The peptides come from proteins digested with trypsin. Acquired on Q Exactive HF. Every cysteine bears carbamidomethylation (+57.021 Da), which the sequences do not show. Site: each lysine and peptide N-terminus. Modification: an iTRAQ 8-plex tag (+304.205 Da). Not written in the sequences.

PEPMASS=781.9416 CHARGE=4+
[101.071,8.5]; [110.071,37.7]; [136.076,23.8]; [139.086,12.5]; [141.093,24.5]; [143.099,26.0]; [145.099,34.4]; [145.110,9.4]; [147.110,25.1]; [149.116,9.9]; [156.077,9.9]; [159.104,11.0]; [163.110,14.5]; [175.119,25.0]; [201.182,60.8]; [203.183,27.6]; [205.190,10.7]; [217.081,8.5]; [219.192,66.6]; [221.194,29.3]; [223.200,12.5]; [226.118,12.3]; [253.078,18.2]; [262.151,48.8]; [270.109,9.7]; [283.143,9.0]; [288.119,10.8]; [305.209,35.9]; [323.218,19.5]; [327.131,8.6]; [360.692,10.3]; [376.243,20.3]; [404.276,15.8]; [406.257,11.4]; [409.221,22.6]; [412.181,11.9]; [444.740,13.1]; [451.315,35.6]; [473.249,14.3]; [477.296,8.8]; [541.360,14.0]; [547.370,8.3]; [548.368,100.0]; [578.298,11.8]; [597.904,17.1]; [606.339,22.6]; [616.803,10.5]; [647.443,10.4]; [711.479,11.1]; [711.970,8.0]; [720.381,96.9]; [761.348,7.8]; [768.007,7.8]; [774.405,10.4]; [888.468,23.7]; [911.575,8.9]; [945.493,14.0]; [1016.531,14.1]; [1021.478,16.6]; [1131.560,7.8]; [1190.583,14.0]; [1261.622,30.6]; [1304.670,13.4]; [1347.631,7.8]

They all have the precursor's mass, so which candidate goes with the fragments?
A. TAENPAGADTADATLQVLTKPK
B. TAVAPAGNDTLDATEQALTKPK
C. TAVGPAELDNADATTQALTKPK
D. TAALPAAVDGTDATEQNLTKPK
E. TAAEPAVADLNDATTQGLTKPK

Select A (TAENPAGADTADATLQVLTKPK). Compare the matched b and y ions: 16 for A, 6 for B, 6 for C, 6 for D and 6 for E.

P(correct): 99%
Assignments:
101.071  Q immonium
226.118  internal PAG
270.109  internal ADT-H2O
288.119  internal ADT
406.257  b1
412.181  internal AENP
451.315  y1
477.296  b2
541.360  y4^2+
548.368  y2
597.904  y5^2+
606.339  b3
647.443  y6^2+
711.479  y7^2+
720.381  b4
768.007  y8^2+
888.468  b6
911.575  y11^2+
945.493  b7
1016.531  b8
1131.560  b9